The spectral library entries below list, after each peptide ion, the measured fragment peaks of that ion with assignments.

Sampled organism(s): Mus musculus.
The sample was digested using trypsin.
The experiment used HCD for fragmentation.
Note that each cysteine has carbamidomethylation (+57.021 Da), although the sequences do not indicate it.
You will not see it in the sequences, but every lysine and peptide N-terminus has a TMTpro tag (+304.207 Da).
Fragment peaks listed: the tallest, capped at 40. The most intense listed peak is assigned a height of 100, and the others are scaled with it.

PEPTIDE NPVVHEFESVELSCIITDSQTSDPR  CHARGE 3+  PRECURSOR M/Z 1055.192
110.072	14	imm(H)
138.055	9	?
168.066	3	?
175.120	11	y1
204.087	7	?
227.103	4	?
255.146	6	y2-NH3
267.109	5	internal HE
272.173	100	y2
305.215	3	intact tag
323.226	4	?
419.259	19	b1
426.258	15	b5^2+
451.321	5	?
476.782	3	?
490.779	28	b6^2+
516.311	4	b2
564.314	8	b7^2+
565.364	6	?
587.385	5	a3
615.380	21	b3
628.835	18	b8^2+
663.346	18	b9-H2O^2+
672.351	11	b9^2+
672.853	11	b9^2+ isotope
686.454	3	a4
712.880	9	b10-H2O^2+
714.449	36	b4
786.407	13	b11^2+
786.908	15	b11^2+ isotope
790.371	7	y7
824.430	4	?
843.450	4	?
851.508	5	b5
877.961	3	?
980.550	4	b6
1001.998	3	?
1006.445	5	y9
1119.530	6	y10
1479.678	3	y13
Conf.: 99%

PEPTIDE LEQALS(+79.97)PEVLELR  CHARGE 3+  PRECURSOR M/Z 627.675
148.807	16	?
167.082	14	?
175.119	20	y1
227.103	13	internal PE
229.119	13	internal EV
288.204	33	y2
296.125	13	?
302.194	23	?
305.215	16	intact tag
316.191	13	?
351.728	18	?
390.305	12	a1
417.246	10	y3
418.299	55	b1
451.321	23	?
499.304	11	?
518.290	23	?
530.331	23	y4
547.342	55	b2
564.369	11	?
629.399	37	y5
631.374	100	?
675.401	61	b3
729.352	11	?
730.443	18	?
746.438	42	b4
758.442	26	y6
828.420	19	?
855.495	26	y7
856.498	28	y7 isotope
859.485	39	?
924.516	12	y8-H3PO4
925.520	15	?
929.546	10	?
952.511	14	?
953.514	22	?
957.463	45	?
1037.600	14	y9-H3PO4
1038.604	27	?
1109.640	18	?
Conf.: 99%

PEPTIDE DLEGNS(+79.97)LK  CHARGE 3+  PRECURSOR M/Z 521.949
148.778	4	?
148.783	4	?
148.788	6	?
148.793	7	?
148.798	6	?
148.802	16	?
148.808	20	?
148.813	10	?
148.818	6	?
148.822	8	?
148.827	4	?
148.832	4	?
155.118	6	?
173.129	4	?
181.619	9	?
184.072	4	?
224.067	4	?
230.170	4	?
241.093	8	?
269.161	3	?
274.193	5	y2-NH3^2+
305.215	11	intact tag
309.156	3	?
351.728	7	?
388.289	10	?
420.242	34	b1
451.321	100	y1
451.731	9	?
461.305	7	?
494.276	4	?
505.332	6	a2
533.326	38	b2
564.405	13	y2
633.427	5	y3-H3PO4
634.374	5	a3
662.369	28	b3
719.391	17	b4
736.417	10	?
833.435	12	b5
902.457	16	?
Conf.: 99%

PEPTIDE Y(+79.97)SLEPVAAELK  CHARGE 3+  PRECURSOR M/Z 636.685
143.082	3	internal AA
155.082	3	?
169.134	34	internal PV-CO
181.619	2	?
197.129	13	internal PV
201.087	3	internal AE
226.119	4	?
227.103	4	internal EP
230.171	3	?
268.166	12	internal PVA
272.125	3	internal AAE
305.215	4	intact tag
309.157	2	?
339.204	3	internal PVAA
360.687	3	?
393.712	2	?
439.206	2	?
451.321	43	y1
458.234	2	?
468.247	2	internal PVAAE
487.733	2	?
537.267	2	?
548.246	5	b1
564.406	28	y2
607.283	2	a2
617.267	3	b2-H2O
675.438	3	y3-H2O
693.448	14	y3
720.367	6	a3
730.352	3	b3-H2O
748.362	27	b3
764.486	14	y4
835.523	13	y5
849.410	12	a4
859.394	2	b4-H2O
876.402	2	?
877.405	100	b4
946.461	17	?
1045.532	3	a6
1073.526	5	b6
Conf.: 99%

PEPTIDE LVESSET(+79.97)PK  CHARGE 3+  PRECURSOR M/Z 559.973
153.102	7	?
181.097	7	?
181.615	5	?
195.077	9	?
199.071	9	?
213.088	6	?
230.171	8	?
264.134	9	?
274.690	68	y2^2+
300.120	9	?
305.215	18	intact tag
316.209	16	y3-H3PO4^2+
330.206	6	?
371.725	28	?
380.730	5	y4-H3PO4^2+
388.289	14	?
390.304	13	a1
418.299	69	b1
451.321	82	y1
461.305	8	?
489.373	5	a2
517.368	77	b2
521.308	6	?
527.312	12	precursor-H3PO4^3+
548.374	100	y2
618.416	8	a3
631.411	23	y3-H3PO4
646.410	65	b3
705.447	5	a4
715.432	22	b4-H2O
733.443	35	b4
742.443	11	?
760.454	8	y4-H3PO4
784.453	5	?
792.479	8	a5
802.464	23	b5-H2O
820.475	19	b5
934.518	5	y6-H3PO4
949.517	11	b6
1032.555	17	b7-H3PO4
Conf.: 99%

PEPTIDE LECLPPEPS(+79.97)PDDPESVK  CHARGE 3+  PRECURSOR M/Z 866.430
167.082	15	?
199.108	7	internal PE-CO
227.103	13	internal PE
230.171	8	?
265.059	14	internal PS(+79.97)
305.215	9	intact tag
310.104	10	?
314.135	7	internal PES
324.156	20	internal PPE
328.115	11	internal PDD
390.305	8	a1
418.299	22	b1
423.257	7	y5-H2O^2+
425.131	33	?
432.262	20	y5^2+
451.321	75	y1
490.231	12	?
494.189	12	?
547.342	25	b2
550.390	24	y2
592.166	23	internal PS(+79.97)PDD
616.364	16	?
637.422	44	y3
679.377	14	a3
707.373	83	b3
728.344	10	?
729.448	17	?
766.465	15	y4
792.463	33	a4
817.338	12	?
820.457	100	b4
840.428	7	y13-H3PO4^2+
840.930	14	y13-H3PO4^2+ isotope
863.517	89	y5
915.315	8	?
978.544	10	y6
1143.606	26	b7
1190.624	7	y8
1287.641	9	?
1288.645	9	?
Conf.: 99%